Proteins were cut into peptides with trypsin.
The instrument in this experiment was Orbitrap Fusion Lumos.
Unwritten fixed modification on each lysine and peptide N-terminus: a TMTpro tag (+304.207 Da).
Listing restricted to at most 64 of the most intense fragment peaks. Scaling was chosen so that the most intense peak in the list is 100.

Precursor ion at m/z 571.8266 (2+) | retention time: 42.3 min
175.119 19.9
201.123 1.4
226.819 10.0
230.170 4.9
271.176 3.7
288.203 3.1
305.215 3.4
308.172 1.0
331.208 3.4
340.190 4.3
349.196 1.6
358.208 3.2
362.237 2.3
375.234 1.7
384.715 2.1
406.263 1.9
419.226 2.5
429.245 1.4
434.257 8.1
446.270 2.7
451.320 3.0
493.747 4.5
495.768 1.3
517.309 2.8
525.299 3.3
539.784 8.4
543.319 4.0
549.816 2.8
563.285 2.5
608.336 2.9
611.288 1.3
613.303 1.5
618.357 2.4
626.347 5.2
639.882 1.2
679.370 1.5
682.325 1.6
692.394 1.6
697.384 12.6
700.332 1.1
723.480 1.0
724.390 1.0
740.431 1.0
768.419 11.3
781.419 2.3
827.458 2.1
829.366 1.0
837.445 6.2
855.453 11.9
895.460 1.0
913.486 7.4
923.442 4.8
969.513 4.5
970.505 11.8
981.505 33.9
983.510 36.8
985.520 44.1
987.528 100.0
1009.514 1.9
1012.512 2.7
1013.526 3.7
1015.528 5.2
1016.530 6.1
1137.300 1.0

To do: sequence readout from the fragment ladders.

With m/z 571.8266 and charge 2+, the precursor has a neutral mass of 1141.639 Da.

In the y series, reading runs from the C-terminus and begins at water plus a proton (19.018):
y1 175.119: +156.101 = R
y2 288.203: +113.084 = L/I
y3 375.234: +87.031 = S
y4 446.270: +71.036 = A
y5 517.309: +71.039 = A
y6 618.357: +101.048 = T
y7 781.419: +163.062 = Y
The last y ion falls 361.23 short of MH+, which corresponds to G with the terminal +304.21

Reading from the N-terminal end, the b series starts at a proton (1.007):
b1 362.237: +361.230 = G with the terminal +304.21
b2 525.299: +163.062 = Y
b3 626.347: +101.048 = T
b4 697.384: +71.037 = A
b5 768.419: +71.035 = A
b6 855.453: +87.034 = S
Mass difference, last b ion to MH+ minus H2O: 269.18 = perhaps L/I + R (order unknown)

GYTAASIR is the matched peptide, and its calculated mass is 1141.642 Da. The steps do not tell L from I, so the letters chosen there are not shown by the ladders.

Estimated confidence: very strong
Assigned peaks: y(1)+ 175.119, y(2)-NH3+ 271.176, y(2)+ 288.203, cleaved tag 305.215, y(3)-NH3+ 358.208, b(1)+ 362.237, y(3)+ 375.234, y(4)-NH3+ 429.245, y(4)+ 446.270, y(5)+ 517.309, b(2)+ 525.299, b(3)-H2O+ 608.336, y(6)+ 618.357, b(3)+ 626.347, b(4)-H2O+ 679.370, b(4)+ 697.384, a(5)+ 740.431, b(5)+ 768.419, y(7)+ 781.419, a(6)+ 827.458, b(6)-H2O+ 837.445, b(6)+ 855.453